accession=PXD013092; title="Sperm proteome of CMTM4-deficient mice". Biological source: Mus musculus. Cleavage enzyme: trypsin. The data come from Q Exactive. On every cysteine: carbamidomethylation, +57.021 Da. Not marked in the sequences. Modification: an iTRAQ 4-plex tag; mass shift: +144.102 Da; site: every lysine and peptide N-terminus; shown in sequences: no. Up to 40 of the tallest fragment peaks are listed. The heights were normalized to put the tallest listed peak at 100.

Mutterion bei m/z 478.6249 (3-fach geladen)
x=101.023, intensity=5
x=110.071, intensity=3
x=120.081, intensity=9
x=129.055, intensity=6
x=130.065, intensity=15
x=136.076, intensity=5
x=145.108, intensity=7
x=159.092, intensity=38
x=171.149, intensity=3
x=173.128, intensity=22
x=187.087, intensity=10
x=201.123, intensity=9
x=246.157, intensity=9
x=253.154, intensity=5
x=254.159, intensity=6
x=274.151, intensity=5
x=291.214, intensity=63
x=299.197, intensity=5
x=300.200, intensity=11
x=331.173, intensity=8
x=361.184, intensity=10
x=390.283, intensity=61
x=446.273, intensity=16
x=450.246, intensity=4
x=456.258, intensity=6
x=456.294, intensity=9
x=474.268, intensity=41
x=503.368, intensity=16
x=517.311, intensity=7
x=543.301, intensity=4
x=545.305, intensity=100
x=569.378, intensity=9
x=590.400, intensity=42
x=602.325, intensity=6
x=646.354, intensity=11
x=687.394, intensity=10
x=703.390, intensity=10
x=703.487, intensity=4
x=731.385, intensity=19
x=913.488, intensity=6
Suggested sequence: ESLAWLSLVK - 99%
PTMs: only the fixed ones; Molecular formula: C62[13C]6H112N14[15N]2O17; Theoretical neutral mass: 1432.8533 Da; Precursor error: -0.3 ppm; Matched intensity: 77%; Backbone bonds with an ion: 9 of 9; From protein: Deoxyribose-phosphate aldolase (Dera, Q91YP3); Species: Mus musculus; Measured neutral mass: 1432.853 Da
Identified fragments: 545.305 b4 | 291.214 y1 | 390.283 y2 | 590.400 y4 | 474.268 b3 | 159.092 immonium W | 173.128 int(SL-CO) | 731.385 b5 | 446.273 a3 | 503.368 y3 | 361.184 b2 | 703.390 a5 | 201.123 int(SL) | 246.157 a1 | 145.108 cleaved tag | 517.311 a4 | 913.488 b7-H2O | 456.258 b3-H2O | 274.151 b1 | 703.487 y5